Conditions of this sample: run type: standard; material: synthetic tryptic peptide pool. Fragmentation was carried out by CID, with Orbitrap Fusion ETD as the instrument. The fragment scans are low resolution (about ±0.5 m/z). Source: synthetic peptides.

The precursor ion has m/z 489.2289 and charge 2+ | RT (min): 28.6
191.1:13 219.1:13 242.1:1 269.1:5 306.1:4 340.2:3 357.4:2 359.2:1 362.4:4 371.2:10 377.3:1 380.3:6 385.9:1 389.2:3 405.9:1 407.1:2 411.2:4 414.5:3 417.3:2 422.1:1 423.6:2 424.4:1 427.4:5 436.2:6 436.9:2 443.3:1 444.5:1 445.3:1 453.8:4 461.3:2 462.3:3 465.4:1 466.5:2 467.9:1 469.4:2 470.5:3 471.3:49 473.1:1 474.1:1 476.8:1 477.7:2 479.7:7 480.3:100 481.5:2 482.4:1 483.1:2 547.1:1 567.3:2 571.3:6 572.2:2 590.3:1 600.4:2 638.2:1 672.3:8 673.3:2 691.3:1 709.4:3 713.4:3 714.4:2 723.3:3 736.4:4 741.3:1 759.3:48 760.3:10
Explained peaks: 269.1 y2 | 340.2 y3 | 411.2 y4 | 571.3 y5 | 672.3 y6 | 759.3 y7 | 380.3 y7++ | 453.8 y8++ | 219.1 b2 | 306.1 b3 | 709.4 b7 | 371.2 y7-H2O++ | 389.2 b4-H2O | 191.1 a2 | 480.3 prec-H2O++ | 572.2 y5 iso1 | 673.3 y6 iso1 | 760.3 y7 iso1
Putative IDs:
  AFSTC[Carbamidomethyl]AAHL 99%
Mods: carbamidomethylation on C5; Elemental formula: C42H64N12O13S; Error: -0.4 ppm; Matched intensity: 63%; Bond coverage: 7 of 8; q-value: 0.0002; Order not fixed by the main ion series: H8-L9